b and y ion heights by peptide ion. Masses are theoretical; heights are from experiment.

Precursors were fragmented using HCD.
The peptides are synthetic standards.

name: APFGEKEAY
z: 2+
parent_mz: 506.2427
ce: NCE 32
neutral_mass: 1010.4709
ProductMz;I(rel);Ion
169.097;350;b2
182.081;460;y1
253.118;110;y2
316.166;40;b3
373.187;20;b4
380.187;180;b7^2
382.161;10;y3
415.706;20;b8^2
422.198;40;y7^2
470.724;1000;y8^2
502.230;40;b5
510.256;150;y4
630.325;40;b6
639.298;70;y5
696.320;570;y6
759.367;160;b7
830.404;120;b8
843.388;620;y7
940.441;70;y8
//

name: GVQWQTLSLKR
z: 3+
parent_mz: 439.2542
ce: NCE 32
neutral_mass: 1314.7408
ProductMz;I(rel);Ion
157.097;430;b2
175.119;440;y1
208.653;10;y3^2
252.169;140;y4^2
285.156;130;b3
303.214;180;y2
308.711;80;y5^2
359.235;160;y6^2
416.298;200;y3
423.264;90;y7^2
503.330;1000;y4
516.303;140;y8^2
571.322;750;b10^2
580.333;30;y9^2
616.414;460;y5
717.462;970;y6
845.520;520;y7
1031.600;40;y8
//

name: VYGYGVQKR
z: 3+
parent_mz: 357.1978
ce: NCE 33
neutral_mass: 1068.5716
ProductMz;I(rel);Ion
175.119;370;y1
263.139;20;b2
265.674;20;y4^2
294.185;120;y5^2
303.214;90;y2
375.716;130;y6^2
404.227;120;y7^2
431.272;310;y3
485.759;20;y8^2
530.341;170;y4
587.362;1000;y5
750.426;200;y6
807.447;360;y7
//

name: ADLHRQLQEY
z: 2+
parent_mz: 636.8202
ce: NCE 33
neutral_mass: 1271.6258
ProductMz;I(rel);Ion
182.081;740;y1
187.071;180;b2
311.124;100;y2
361.191;620;b6^2
417.733;600;b7^2
437.214;170;b4
439.182;120;y3
481.762;1000;b8^2
487.246;280;y7^2
543.788;210;y8^2
546.283;620;b9^2
593.315;320;b5
601.302;110;y9^2
721.374;370;b6
834.458;630;b7
836.426;570;y6
962.517;350;b8
973.485;430;y7
1091.559;90;b9
//